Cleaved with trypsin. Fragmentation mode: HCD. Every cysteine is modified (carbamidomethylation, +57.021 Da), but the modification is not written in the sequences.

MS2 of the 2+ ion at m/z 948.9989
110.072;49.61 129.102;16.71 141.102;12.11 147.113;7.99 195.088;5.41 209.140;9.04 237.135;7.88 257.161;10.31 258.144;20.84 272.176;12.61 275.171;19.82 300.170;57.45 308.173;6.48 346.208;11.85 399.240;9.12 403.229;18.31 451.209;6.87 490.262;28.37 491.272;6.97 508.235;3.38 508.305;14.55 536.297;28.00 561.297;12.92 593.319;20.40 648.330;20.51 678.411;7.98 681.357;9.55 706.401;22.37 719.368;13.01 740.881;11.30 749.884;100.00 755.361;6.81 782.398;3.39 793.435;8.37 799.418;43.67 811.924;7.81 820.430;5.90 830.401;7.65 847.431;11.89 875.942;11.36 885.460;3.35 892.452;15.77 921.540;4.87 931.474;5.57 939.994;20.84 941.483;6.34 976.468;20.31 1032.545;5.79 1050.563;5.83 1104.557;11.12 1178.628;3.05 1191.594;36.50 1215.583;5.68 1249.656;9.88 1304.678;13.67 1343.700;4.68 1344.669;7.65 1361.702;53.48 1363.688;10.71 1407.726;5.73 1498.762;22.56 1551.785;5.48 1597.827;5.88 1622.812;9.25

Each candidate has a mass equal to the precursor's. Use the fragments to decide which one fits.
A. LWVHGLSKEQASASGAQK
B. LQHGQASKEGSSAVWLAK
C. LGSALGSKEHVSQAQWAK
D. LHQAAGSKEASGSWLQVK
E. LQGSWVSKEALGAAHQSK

Answer: A
How many b and y ions match? 35 for A, 3 for B, 5 for C, 5 for D and 3 for E.

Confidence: 99%
Identified fragments:
110.072: imm H
129.102: y1-H2O
147.113: y1
195.088: internal HG
209.140: internal VH-CO
237.135: internal VH
257.161: y2-H2O
258.144: y2-NH3
272.176: a2
275.171: y2
300.170: b2
308.173: internal HGL
346.208: y3
399.240: b3
403.229: y4
490.262: y5
508.305: a4
536.297: b4
561.297: y6
593.319: b5
648.330: y7
678.411: a6
681.357: y14^2+
706.401: b6
719.368: y8
740.881: y15-H2O^2+
749.884: y15^2+
793.435: b7
799.418: y16^2+
811.924: b16^2+
830.401: y9-NH3
847.431: y9
875.942: b17^2+
892.452: y17^2+
921.540: b8
939.994: prec-H2O^2+
976.468: y10
1050.563: b9
1104.557: y11
1178.628: b10
1191.594: y12
1249.656: b11
1304.678: y13
1343.700: y14-H2O
1344.669: y14-NH3
1361.702: y14
1407.726: b13
1498.762: y15
1551.785: b15
1597.827: y16
1622.812: b16